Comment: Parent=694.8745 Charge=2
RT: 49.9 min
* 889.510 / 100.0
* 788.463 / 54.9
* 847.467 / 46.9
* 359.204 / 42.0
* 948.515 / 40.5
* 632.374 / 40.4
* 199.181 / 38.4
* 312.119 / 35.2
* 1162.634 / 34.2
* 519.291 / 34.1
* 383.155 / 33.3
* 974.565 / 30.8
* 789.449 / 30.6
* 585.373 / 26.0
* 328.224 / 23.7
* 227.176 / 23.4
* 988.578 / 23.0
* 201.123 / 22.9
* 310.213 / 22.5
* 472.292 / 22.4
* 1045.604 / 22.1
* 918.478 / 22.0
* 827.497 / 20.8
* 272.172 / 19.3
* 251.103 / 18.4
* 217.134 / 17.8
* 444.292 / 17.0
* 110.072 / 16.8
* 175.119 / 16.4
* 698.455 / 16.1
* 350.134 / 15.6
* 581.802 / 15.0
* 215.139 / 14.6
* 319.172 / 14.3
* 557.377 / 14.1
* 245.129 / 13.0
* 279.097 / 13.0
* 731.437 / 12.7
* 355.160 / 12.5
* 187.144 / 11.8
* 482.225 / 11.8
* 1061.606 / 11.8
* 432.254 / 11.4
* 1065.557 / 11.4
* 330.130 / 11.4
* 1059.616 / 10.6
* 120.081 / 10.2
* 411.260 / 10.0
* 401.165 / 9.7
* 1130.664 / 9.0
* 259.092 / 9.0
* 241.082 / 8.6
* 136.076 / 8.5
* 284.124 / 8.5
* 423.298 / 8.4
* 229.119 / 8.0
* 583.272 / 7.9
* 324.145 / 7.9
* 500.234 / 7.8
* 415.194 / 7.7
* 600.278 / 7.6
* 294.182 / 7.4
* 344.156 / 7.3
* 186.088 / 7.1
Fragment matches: 175.119 = y1 +R, 319.172 = y3 +SG, 432.254 = y4 +L, 519.291 = y5 +S, 632.374 = y6 +L, 731.437 = y7 +V, 788.463 = y8 +G, 889.510 = y9 +T, 988.578 = y10 +V, 1059.616 = y11 +A, 1130.664 = y12 +A, 259.092 = b2 +EE, 330.130 = b3 +A, 401.165 = b4 +A, 500.234 = b5 +V, 241.082 = b2-H2O, 312.119 = b3-H2O, 383.155 = b4-H2O, 482.225 = b5-H2O, 583.272 = b6-H2O
Call: EEAAVTGVLSLSGR
Estimated confidence: 0.99
Modified residues: none; Chemical formula: C58H101N17O22; Matched intensity: 36%; Source protein: DISP complex protein LRCH3 (LRCH3, Q96II8); Order not fixed by the main ion series: S12-G13

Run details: The biological source of the sample is Homo sapiens. The fragmentation method was HCD.